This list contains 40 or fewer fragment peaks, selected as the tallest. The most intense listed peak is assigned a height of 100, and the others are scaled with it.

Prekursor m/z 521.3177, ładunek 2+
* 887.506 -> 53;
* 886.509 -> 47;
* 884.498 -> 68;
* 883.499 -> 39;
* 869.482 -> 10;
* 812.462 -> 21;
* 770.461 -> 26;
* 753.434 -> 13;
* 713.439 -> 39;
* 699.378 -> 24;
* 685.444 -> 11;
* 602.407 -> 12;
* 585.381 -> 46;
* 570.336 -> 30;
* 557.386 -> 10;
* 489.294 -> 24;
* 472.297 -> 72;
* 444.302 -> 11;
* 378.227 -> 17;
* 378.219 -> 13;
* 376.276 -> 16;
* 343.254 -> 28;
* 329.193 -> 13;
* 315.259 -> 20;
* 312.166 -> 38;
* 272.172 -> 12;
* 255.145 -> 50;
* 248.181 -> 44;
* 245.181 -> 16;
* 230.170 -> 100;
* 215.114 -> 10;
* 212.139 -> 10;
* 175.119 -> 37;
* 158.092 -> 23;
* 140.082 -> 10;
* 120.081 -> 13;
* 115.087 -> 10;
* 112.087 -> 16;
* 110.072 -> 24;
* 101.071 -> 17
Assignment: [+229.1629]-LELQGPR
Confidence in the match: 0.98
Runners-up: none
Backbone bonds with an ion: 6 of 6 | Observed mass: 1040.621 Da | Order not fixed by the main ion series: none
Peaks accounted for: 175.119 y1, 272.172 y2, 329.193 y3, 570.336 y5, 699.378 y6, 343.254 b1, 472.297 b2, 585.381 b3, 713.439 b4, 770.461 b5, 158.092 y1-NH3, 255.145 y2-NH3, 312.166 y3-NH3, 753.434 b5-NH3, 315.259 a1, 444.302 a2, 557.386 a3, 685.444 a4, 101.071 Imm-Q, 112.087 Imm-R-NH3, 230.170 intact tag

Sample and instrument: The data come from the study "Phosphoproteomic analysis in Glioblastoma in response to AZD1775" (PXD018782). Biological source: Homo sapiens. Cleaved with trypsin. Fragmentation by HCD.